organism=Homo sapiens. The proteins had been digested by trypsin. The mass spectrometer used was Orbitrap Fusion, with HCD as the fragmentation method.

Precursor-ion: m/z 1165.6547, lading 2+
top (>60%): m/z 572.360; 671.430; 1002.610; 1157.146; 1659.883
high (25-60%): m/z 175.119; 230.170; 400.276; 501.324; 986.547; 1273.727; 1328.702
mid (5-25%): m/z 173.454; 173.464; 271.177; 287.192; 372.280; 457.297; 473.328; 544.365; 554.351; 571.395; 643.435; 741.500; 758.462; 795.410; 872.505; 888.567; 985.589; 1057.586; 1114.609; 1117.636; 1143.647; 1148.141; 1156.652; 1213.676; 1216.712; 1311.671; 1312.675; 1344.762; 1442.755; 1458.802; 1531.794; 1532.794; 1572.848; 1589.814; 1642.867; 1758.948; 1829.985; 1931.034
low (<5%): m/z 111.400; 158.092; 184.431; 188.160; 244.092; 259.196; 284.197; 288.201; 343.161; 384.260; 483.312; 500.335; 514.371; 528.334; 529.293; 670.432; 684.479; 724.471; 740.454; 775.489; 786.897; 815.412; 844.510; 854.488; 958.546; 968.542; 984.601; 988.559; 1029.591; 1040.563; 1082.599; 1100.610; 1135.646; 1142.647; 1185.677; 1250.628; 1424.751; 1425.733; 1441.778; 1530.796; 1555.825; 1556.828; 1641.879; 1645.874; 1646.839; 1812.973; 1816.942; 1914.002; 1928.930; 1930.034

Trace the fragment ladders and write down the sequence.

The precursor m/z of 1165.6547 at charge 2+ translates to a neutral mass of 2329.295 Da.

With water plus a proton (19.018) as the starting point, the y ladder from the C-terminus reads:
y1 175.119: +156.101 = R
y2 288.201: +113.082 = L/I
y4 514.371: +226.170 = a gap consistent with L/I + L/I
y5 571.395: +57.024 = G
y6 684.479: +113.084 = L/I
y7 741.500: +57.021 = G
y8 888.567: +147.067 = F
y9 1002.610: +114.043 = N
y10 1117.636: +115.026 = D
y11 1216.712: +99.076 = V
y12 1273.727: +57.015 = G
y13 1344.762: +71.035 = A
y14 1458.802: +114.040 = N
y15 1572.848: +114.046 = N
y16 1659.883: +87.035 = S
y17 1758.948: +99.065 = V
y18 1829.985: +71.037 = A
y19 1931.034: +101.049 = T
MH+ - last y ion: 399.27 = a gap (could be A + V, or G + L/I, after taking off the terminal +229.16, in either order)

b series, read from the N-terminus, beginning at a proton (1.007):
b1 287.192: +286.185 = G with the terminal +229.16
b2 400.276: +113.084 = L/I
b3 501.324: +101.048 = T
b4 572.360: +71.036 = A
b5 671.430: +99.070 = V
b6 758.462: +87.032 = S
b7 872.505: +114.043 = N
b8 986.547: +114.042 = N
b9 1057.586: +71.039 = A
b10 1114.609: +57.023 = G
b11 1213.676: +99.067 = V
b12 1328.702: +115.026 = D
b13 1442.755: +114.053 = N
b14 1589.814: +147.059 = F
b15 1646.839: +57.025 = G
b17 1816.942: +170.103 = a gap (could be A + V, or G + L/I, in either order)
b18 1930.034: +113.092 = L/I
Last b -> MH+ - H2O (whole peptide): 382.26 = a gap, not read here

Given the precursor mass, the b ion at 1930.034 and the y ion at 288.201 break bonds that are 113.07 apart: L/I

Assigned peptide [+229.1629]-GLTAVSNNAGVDNFGLGLLLR, theoretical mass 2329.296 Da. The mass differences alone cannot distinguish L from I.

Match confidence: almost certain, 99%
Fragment annotation:
- y1-NH3, 158.092
- y1, 175.119
- tag ion, 230.170
- a1, 259.196
- y2-NH3, 271.177
- internal LGL, 284.197
- b1, 287.192
- y2, 288.201
- internal AGVD, 343.161
- a2, 372.280
- y3-NH3, 384.260
- b2, 400.276
- a3, 473.328
- b3-H2O, 483.312
- b3, 501.324
- y4, 514.371
- a4, 544.365
- b4-H2O, 554.351
- y5, 571.395
- b4, 572.360
- a5, 643.435
- b5, 671.430
- y6, 684.479
- y7-NH3, 724.471
- b6-H2O, 740.454
- y7, 741.500
- b6, 758.462
- a7, 844.510
- b7-H2O, 854.488
- b7, 872.505
- y8, 888.567
- a8, 958.546
- b8-H2O, 968.542
- y9-NH3, 985.589
- b8, 986.547
- y9, 1002.610
- a9, 1029.591
- b9-NH3, 1040.563
- b9, 1057.586
- y10-NH3, 1100.610
- b10, 1114.609
- y10, 1117.636
- precursor-H2O++, 1156.652
- precursor-NH3++, 1157.146
- a11, 1185.677
- b11, 1213.676
- y11, 1216.712
- y12, 1273.727
- b12-NH3, 1311.671
- b12-NH3 M+1, 1312.675
- b12, 1328.702
- y13, 1344.762
- y14-NH3, 1441.778
- b13, 1442.755
- y14, 1458.802
- y15-NH3, 1555.825
- y15-NH3 M+1, 1556.828
- y15, 1572.848
- b14, 1589.814
- y16-H2O, 1641.879
- y16-NH3, 1642.867
- b15, 1646.839
- y16, 1659.883
- y17, 1758.948
- y18-NH3, 1812.973
- b17, 1816.942
- y18, 1829.985
- y19-NH3, 1914.002
- b18, 1930.034
- y19, 1931.034